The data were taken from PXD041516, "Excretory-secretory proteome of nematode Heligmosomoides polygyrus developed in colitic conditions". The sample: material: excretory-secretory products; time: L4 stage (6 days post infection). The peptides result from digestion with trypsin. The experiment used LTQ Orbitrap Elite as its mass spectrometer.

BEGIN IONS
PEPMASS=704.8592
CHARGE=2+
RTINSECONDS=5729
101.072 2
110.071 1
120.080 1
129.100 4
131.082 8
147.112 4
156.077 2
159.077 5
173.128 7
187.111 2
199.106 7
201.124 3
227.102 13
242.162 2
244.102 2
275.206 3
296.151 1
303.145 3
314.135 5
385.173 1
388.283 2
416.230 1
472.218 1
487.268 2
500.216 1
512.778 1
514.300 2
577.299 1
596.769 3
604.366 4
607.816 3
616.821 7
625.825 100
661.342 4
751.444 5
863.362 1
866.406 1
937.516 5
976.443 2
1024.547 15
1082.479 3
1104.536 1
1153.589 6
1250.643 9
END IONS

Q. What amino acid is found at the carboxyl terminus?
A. Residue: lysine (K).

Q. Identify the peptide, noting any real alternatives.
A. SAPESWFSELKK
Estimated probability: 0.99
Could also be: none found

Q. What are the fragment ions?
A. {"F immonium": 120.080, "a(2)": 131.082, "y(1)": 147.112, "b(2)": 159.077, "int PE-CO": 199.106, "int PE": 227.102, "y(2)": 275.206, "int PES": 314.135, "b(4)": 385.173, "int PESW": 500.216, "y(8)(2+)": 512.778, "y(9)(2+)": 577.299, "y(5)": 604.366, "y(10)-H2O(2+)": 616.821, "y(10)(2+)": 625.825, "y(11)(2+)": 661.342, "y(7)": 937.516, "y(8)": 1024.547, "y(9)": 1153.589, "y(10)": 1250.643}

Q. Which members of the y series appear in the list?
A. y1, y2, y5, y7, y8, y9, y10 and y11.

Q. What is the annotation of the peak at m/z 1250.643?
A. The signal at m/z 1250.643 is annotated y(10): the last 10 residues (PESWFSELKK), charge 1+.

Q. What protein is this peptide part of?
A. Venom allergen/ancylostoma secreted protein-like 10 (G4XWX9), residues 138 to 149.

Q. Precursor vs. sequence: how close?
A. The theoretical value, m/z 704.8590, yields a relative error of +0.3 ppm.